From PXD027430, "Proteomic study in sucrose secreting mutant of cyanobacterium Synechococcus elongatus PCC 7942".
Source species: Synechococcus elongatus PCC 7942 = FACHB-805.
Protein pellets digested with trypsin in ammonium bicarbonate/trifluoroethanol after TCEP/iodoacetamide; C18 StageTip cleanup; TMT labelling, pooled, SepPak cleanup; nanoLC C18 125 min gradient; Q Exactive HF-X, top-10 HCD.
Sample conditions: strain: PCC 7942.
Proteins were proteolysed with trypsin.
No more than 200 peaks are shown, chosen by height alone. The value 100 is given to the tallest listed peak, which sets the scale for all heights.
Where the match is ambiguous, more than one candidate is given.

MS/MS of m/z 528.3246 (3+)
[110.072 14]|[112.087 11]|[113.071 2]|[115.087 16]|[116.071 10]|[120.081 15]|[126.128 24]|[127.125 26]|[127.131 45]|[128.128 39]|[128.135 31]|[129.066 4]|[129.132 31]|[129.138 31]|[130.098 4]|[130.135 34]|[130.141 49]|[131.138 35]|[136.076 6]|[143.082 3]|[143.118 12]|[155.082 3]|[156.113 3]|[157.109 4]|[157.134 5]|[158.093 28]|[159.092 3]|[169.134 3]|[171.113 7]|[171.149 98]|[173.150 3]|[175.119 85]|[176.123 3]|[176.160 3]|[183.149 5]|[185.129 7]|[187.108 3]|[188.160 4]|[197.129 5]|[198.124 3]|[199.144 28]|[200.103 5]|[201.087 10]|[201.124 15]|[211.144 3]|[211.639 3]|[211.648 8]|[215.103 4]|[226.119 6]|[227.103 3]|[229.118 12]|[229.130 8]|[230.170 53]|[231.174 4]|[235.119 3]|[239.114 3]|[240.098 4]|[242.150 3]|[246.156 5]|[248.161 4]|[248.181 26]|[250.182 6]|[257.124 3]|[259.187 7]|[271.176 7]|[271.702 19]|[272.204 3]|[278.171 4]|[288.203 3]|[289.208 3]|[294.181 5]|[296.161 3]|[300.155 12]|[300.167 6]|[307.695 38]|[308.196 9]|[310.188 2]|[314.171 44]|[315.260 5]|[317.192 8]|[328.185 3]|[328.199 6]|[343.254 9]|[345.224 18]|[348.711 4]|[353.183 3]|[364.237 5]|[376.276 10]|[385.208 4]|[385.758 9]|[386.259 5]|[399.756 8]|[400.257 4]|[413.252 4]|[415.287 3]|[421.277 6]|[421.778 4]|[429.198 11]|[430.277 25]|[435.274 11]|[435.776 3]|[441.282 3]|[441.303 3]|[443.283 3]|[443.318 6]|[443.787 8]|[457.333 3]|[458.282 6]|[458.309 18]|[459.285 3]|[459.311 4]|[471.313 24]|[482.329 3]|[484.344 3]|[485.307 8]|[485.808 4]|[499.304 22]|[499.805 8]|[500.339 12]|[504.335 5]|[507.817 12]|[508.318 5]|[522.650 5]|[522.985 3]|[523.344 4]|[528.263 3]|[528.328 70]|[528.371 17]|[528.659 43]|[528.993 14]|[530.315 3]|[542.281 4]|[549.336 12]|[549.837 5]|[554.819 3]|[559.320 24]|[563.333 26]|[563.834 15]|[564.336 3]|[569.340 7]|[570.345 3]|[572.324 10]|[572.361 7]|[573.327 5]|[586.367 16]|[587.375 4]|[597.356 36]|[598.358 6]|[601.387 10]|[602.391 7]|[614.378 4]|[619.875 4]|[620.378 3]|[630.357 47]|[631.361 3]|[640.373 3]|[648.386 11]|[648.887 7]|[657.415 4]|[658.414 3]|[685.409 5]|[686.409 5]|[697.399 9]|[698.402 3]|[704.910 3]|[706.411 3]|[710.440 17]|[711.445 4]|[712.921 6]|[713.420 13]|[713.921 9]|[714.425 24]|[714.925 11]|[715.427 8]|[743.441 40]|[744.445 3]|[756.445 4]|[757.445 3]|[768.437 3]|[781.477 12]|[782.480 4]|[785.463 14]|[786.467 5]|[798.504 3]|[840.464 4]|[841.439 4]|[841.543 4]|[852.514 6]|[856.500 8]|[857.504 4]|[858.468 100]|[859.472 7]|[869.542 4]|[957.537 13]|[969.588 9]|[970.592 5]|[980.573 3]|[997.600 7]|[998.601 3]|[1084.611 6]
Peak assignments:
175.119  y1
288.203  y2
345.224  y3
458.309  y4
586.367  y5
714.425  y6
785.463  y7
856.500  y8
969.588  y9
1084.611  y10
343.254  b1
250.182  b2^2+
614.378  b3
307.695  b3^2+
364.237  b4^2+
798.504  b5
399.756  b5^2+
869.542  b6
435.274  b6^2+
997.600  b7
499.304  b7^2+
563.333  b8^2+
619.875  b9^2+
648.386  b10^2+
157.109  y1-H2O
158.093  y1-NH3
271.176  y2-NH3
328.199  y3-NH3
441.282  y4-NH3
569.340  y5-NH3
697.399  y6-NH3
768.437  y7-NH3
482.329  b2-NH3
597.356  b3-NH3
710.440  b4-NH3
781.477  b5-NH3
852.514  b6-NH3
980.573  b7-NH3
554.819  b8-NH3^2+
315.260  a1
841.543  a6
522.650  p-NH3^3+
528.328  p^3+
300.155  internal-DLA
112.087  immonium R-NH3
230.170  whole tag
126.128  reporter
127.125  reporter
127.131  reporter
128.128  reporter
128.135  reporter
129.132  reporter
129.138  reporter
130.135  reporter
130.141  reporter
131.138  reporter
176.123  y1 isotope
231.174  whole tag isotope
308.196  b3^2+ isotope
400.257  b5^2+ isotope
435.776  b6^2+ isotope
459.311  y4 isotope
499.805  b7^2+ isotope
522.985  p-NH3^3+ isotope
528.659  p^3+ isotope
528.993  p^3+ 2nd isotope
563.834  b8^2+ isotope
564.336  b8^2+ 2nd isotope
570.345  y5-NH3 isotope
587.375  y5 isotope
598.358  b3-NH3 isotope
620.378  b9^2+ isotope
648.887  b10^2+ isotope
698.402  y6-NH3 isotope
711.445  b4-NH3 isotope
715.427  y6 isotope
782.480  b5-NH3 isotope
786.467  y7 isotope
857.504  y8 isotope
970.592  y9 isotope
998.601  b7 isotope
Putative peptide: (tmt)-IRDLAAQQLGLR
Posterior probability: 0.99
Chemical formula: C66[13C]4H124N21[15N]O19
Precursor error: +0.1 ppm
Cleavages seen: 11 of 11
From protein: Formate-dependent phosphoribosylglycinamide formyltransferase (purT, Q31QP9)
Position in protein: 113-124
Neutral mass: 1581.952 Da
Probably co-isolated: (tmt)-LDNLAPQPGAK(tmt) (3+), giving y1 376.276, b2 458.282, y3 504.335, b3 572.324, y4 601.387, b4 685.409, b5 756.445